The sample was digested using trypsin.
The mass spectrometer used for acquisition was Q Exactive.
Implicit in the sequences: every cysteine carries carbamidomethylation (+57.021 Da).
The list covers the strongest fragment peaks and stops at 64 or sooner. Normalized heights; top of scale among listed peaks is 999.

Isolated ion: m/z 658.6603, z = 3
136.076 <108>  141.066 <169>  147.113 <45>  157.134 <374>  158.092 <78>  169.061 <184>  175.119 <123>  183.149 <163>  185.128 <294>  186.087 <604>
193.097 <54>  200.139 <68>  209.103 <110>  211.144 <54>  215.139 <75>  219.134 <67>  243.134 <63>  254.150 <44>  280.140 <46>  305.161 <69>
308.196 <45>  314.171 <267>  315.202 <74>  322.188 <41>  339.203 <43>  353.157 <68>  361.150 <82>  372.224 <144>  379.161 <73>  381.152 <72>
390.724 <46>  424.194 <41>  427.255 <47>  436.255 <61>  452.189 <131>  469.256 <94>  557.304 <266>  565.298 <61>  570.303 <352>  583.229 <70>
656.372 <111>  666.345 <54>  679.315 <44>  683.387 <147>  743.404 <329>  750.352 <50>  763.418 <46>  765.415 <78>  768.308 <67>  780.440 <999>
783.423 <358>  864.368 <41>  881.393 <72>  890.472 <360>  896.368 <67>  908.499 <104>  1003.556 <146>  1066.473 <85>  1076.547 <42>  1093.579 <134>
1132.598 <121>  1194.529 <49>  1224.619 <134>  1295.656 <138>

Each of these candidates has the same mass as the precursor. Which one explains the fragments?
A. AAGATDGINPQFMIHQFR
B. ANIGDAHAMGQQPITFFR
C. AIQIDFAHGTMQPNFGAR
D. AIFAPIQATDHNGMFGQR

B - ANIGDAHAMGQQPITFFR. Matched b and y fragment ions: 2 for A, 17 for B, 2 for C and 2 for D.

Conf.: 99%
What each peak is:
mz,ion
158.092,a2
169.061,b2-17
175.119,y1
183.149,int PI-28
186.087,b2
209.103,int AH
211.144,int PI
215.139,int IT
280.140,int AHA
305.161,y2-17
322.188,y2
339.203,int QPI
381.152,int GDAH
390.724,y6^2
469.256,y3
570.303,y4
679.315,b7
683.387,y5
750.352,b8
763.418,y6-17
780.440,y6
864.368,b9-17
881.393,b9
908.499,y7
1066.473,b11
1076.547,y9-17
1093.579,y9
1194.529,b12
1224.619,y10
1295.656,y11